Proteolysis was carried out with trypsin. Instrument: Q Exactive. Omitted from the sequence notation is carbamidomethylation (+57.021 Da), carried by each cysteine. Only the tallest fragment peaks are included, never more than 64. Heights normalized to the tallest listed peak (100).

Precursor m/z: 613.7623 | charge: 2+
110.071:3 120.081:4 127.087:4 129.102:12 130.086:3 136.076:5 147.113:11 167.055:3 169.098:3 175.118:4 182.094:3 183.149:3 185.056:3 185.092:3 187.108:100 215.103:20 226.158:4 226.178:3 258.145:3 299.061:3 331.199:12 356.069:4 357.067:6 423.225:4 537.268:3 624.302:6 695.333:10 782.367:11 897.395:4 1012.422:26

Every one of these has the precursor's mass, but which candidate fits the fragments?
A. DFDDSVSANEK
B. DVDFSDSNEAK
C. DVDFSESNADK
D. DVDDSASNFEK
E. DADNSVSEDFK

Answer: D

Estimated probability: 99%
What each peak is: 120.081: imm. F | 129.102: y1-H2O | 130.086: y1-NH3 | 147.113: y1 | 187.108: a2 | 215.103: b2 | 258.145: y2-H2O | 423.225: y3 | 537.268: y4 | 624.302: y5 | 695.333: y6 | 782.367: y7 | 897.395: y8 | 1012.422: y9